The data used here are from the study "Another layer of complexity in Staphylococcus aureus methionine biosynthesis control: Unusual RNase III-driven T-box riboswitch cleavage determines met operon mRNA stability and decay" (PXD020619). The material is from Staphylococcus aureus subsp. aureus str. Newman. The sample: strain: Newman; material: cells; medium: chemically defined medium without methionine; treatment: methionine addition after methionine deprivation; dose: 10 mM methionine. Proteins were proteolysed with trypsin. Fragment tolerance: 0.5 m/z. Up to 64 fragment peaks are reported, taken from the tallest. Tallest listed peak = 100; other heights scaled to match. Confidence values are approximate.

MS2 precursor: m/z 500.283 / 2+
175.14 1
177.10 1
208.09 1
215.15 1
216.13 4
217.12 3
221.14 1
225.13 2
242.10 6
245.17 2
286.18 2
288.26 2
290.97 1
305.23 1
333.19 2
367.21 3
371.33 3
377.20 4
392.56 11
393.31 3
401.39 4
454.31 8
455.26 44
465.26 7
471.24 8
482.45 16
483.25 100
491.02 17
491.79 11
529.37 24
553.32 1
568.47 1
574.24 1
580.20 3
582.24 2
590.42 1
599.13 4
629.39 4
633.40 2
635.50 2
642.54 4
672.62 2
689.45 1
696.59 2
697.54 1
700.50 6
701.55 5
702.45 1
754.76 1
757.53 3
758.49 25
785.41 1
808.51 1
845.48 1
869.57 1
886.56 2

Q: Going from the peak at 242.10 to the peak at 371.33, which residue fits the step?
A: Observed 129.23, residue mass 129.04, matched to glutamate (E).

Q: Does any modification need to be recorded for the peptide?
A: Yep: a heavy SILAC label on K8.

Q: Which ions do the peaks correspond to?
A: 367.21 y3 | 482.45 y4 | 629.39 y5 | 758.49 y6 | 242.10 b2 | 371.33 b3 | 465.26 y4-NH3 | 225.13 b2-NH3 | 491.02 parent-H2O^2+

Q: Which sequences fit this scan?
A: LQEFDIVK[+8.0142]
ID confidence: 0.99

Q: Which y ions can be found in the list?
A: y3, y4, y5 and y6.

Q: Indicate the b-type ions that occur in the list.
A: b2 and b3.